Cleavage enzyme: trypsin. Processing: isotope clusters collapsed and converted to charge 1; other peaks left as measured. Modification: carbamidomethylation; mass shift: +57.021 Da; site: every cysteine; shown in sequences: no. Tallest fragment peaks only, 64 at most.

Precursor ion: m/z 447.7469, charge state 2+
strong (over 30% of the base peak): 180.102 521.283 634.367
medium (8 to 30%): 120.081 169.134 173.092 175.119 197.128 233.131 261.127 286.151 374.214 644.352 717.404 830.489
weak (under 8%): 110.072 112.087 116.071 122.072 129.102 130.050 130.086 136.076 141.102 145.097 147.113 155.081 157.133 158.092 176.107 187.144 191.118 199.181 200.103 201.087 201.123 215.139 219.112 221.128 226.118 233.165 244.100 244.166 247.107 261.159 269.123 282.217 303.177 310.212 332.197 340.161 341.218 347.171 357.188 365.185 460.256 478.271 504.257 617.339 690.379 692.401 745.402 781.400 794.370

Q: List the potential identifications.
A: LM[+15.9949]IFAQR, probability 0.99

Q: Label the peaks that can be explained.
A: 175.119 [y1], 303.177 [y2], 634.367 [y5], 781.400 [y6], 261.127 [b2], 374.214 [b3], 521.283 [b4], 158.092 [y1-17], 286.151 [y2-17], 357.188 [y3-17], 504.257 [y4-17], 617.339 [y5-17], 717.404 [y6-64], 197.128 [b2-64], 310.212 [b3-64], 233.131 [a2], 191.118 [internal FA-28], 200.103 [internal AQ], 219.112 [internal FA], 233.165 [internal IF-28], 261.159 [internal IF], 332.197 [internal IFA], 347.171 [internal FAQ], 460.256 [internal IFAQ], 112.087 [imm R-17], 120.081 [imm F]

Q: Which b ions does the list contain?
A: b2, b3 and b4.